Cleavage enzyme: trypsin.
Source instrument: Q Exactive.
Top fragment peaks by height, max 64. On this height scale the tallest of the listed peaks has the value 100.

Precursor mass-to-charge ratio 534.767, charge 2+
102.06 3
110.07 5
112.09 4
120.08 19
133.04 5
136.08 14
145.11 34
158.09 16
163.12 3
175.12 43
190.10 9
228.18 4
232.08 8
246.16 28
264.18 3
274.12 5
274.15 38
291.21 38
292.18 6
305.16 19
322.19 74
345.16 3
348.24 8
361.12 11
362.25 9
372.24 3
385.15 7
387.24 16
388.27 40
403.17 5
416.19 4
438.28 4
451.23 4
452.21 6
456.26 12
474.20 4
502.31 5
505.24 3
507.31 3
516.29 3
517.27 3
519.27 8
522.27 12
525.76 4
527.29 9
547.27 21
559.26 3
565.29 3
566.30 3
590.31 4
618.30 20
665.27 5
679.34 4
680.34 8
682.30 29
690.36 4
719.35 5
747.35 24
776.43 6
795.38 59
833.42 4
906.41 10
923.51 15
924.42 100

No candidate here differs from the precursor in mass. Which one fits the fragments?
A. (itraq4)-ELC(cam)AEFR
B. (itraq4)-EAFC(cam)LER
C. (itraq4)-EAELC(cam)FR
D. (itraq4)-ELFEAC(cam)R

Answer: A

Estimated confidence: 99%
Ion assignments:
102.06 imm. E
112.09 imm. R-17
120.08 imm. F
133.04 imm. C(cam)
145.11 intact tag
158.09 y1-17
175.12 y1
232.08 internal C(cam)A
246.16 a1
274.15 b1
305.16 y2-17
322.19 y2
345.16 internal LC(cam)A
361.12 internal C(cam)AE
387.24 b2
451.23 y3
474.20 internal LC(cam)AE
505.24 y4-17
519.27 a3
522.27 y4
525.76 prec-18^2
547.27 b3
590.31 a4
618.30 b4
665.27 y5-17
682.30 y5
719.35 a5
747.35 b5
795.38 y6